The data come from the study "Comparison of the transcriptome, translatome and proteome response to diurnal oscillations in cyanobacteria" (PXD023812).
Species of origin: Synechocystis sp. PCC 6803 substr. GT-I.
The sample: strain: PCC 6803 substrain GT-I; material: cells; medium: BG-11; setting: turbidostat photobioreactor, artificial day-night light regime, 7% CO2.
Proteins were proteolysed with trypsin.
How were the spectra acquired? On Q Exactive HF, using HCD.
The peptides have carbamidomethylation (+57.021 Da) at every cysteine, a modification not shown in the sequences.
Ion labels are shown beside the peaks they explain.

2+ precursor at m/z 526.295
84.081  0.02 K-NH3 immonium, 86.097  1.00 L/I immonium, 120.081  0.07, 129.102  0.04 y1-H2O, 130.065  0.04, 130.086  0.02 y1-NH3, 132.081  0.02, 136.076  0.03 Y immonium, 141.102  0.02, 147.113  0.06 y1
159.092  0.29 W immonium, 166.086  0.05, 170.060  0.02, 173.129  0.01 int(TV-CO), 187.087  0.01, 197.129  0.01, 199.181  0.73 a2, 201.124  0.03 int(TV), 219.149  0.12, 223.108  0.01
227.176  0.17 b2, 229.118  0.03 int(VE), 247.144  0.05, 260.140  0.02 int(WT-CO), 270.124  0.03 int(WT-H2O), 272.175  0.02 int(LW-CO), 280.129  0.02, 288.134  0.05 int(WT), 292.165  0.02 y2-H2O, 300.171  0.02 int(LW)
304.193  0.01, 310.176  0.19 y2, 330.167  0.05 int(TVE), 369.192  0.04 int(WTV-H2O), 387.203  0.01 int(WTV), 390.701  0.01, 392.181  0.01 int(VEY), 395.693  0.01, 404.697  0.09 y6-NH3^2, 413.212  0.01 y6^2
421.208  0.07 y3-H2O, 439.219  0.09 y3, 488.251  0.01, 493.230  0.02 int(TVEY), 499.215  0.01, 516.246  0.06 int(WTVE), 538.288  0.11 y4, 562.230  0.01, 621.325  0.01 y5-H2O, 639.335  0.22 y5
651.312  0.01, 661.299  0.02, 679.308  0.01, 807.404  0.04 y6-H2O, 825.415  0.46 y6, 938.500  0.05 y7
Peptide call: LLWTVEYK 99%
PTMs: none; Molecular formula: C52H78N10O13; Calculated mass: 1050.5750 Da; Bonds covered: 7 of 7; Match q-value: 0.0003; Source protein: Adenylosuccinate synthetase (purA, P73290); Position in protein: 161-168